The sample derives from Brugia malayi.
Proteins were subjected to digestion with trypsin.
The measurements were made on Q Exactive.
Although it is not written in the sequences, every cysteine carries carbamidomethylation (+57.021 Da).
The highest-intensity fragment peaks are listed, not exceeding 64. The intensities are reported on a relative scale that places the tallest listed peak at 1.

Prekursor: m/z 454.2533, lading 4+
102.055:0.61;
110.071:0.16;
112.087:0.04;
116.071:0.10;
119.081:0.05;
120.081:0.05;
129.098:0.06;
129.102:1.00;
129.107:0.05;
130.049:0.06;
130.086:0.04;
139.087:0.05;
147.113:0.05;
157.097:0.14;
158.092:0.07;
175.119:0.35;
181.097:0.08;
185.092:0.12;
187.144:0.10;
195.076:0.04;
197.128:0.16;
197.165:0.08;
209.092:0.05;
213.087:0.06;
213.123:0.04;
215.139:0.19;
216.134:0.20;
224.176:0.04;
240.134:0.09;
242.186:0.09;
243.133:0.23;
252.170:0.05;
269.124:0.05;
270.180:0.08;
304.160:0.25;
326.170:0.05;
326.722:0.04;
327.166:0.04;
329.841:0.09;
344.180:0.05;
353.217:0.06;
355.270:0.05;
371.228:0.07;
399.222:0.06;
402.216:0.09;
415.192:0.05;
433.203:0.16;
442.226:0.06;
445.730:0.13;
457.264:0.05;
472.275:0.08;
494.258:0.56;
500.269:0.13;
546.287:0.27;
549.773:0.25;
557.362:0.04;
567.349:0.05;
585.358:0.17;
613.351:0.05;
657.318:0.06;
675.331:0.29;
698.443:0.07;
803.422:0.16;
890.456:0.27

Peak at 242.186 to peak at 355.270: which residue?
The two peaks differ by 113.084; this matches leucine or isoleucine (L/I), residue mass 113.084.

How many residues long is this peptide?
15 residues in total.

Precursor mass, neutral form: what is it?
1812.984 Da, calculated as (m/z − 1.00728) × 4.

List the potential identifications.
IKIETLEPSKEIEER
Conf.: very strong

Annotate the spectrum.
175.119: y1, 304.160: y2, 433.203: y3, 546.287: y4, 675.331: y5, 803.422: y6, 402.216: y6++, 890.456: y7, 445.730: y7++, 494.258: y8++, 329.841: y8+++, 242.186: b2, 355.270: b3, 585.358: b5, 698.443: b6, 158.092: y1-NH3, 415.192: y3-H2O, 657.318: y5-H2O, 549.773: y9-H2O++, 224.176: b2-H2O, 567.349: b5-H2O, 557.362: a5, 157.097: PS-CO internal, 185.092: PS internal, 187.144: TL-CO internal, 197.128: TL-H2O internal, 215.139: TL internal, 216.134: SK internal, 243.133: IE internal, 326.170: IET-H2O internal, 344.180: IET internal, 353.217: KIE-H2O internal, 371.228: KIE internal, 442.226: EPSK internal, 457.264: IETL internal, 472.275: KIET internal, 500.269: KEIE internal, 102.055: imm. E, 112.087: imm. R-NH3